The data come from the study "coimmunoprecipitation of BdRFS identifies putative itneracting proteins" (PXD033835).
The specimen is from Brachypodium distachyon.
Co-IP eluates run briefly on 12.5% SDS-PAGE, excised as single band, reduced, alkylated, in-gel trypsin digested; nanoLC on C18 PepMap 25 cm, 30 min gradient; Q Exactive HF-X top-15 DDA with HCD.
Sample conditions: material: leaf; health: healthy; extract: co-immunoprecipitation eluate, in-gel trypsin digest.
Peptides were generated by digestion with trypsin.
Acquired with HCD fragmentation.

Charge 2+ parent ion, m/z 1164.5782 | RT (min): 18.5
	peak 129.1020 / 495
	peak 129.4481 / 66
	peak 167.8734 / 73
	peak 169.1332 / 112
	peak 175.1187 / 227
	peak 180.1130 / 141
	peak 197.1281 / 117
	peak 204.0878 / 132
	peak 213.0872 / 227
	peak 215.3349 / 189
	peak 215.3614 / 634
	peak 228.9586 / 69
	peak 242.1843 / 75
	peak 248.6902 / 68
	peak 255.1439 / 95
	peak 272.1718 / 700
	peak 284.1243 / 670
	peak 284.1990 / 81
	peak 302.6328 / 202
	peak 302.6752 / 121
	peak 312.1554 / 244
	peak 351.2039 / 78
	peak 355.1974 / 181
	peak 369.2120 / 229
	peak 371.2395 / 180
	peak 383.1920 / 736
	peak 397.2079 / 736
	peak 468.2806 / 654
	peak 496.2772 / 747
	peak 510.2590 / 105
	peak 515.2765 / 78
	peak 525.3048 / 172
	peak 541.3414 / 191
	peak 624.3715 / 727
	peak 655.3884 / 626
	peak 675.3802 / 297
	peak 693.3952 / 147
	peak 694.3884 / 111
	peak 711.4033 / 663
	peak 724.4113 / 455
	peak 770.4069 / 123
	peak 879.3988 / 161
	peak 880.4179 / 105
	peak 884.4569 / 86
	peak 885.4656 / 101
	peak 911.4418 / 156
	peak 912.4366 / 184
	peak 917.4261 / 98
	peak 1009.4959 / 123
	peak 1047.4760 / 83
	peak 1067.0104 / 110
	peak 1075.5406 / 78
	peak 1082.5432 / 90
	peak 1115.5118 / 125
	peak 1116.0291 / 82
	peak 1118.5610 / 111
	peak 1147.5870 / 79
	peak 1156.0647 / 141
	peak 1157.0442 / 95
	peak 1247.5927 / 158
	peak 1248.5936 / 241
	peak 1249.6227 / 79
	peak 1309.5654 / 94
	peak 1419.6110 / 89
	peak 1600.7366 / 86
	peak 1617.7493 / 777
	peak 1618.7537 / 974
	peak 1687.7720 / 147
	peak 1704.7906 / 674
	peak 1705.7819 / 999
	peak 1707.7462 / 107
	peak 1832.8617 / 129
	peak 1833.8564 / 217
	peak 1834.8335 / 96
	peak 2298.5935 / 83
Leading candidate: VPDALKSPTGDEAYNDNGLVPR (firm, 99%)
Molecular formula: C100H158N28O36; Bonds covered: 14 of 21; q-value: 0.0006; Species: Brachypodium distachyon; Neutral mass: 2327.142 Da
What each peak is: 169.1332 a2, 175.1187 y1, 197.1281 b2, 213.0872 internal PD, 242.1843 internal LK, 255.1439 y2-NH3, 272.1718 y2, 284.1243 internal PDA, 312.1554 b3, 355.1974 a4, 371.2395 y3, 383.1920 b4, 397.2079 internal PDAL, 468.2806 a5, 496.2772 b5, 525.3048 internal PDALK, 541.3414 y5, 624.3715 b6, 655.3884 y6, 693.3952 b7-H2O, 711.4033 b7, 884.4569 y8, 1118.5610 y10, 1156.0647 p-NH3++, 1247.5927 y11, 1248.5936 y11 isotope, 1617.7493 y15, 1618.7537 y15 isotope, 1704.7906 y16, 1705.7819 y16 isotope, 1832.8617 y17, 1833.8564 y17 isotope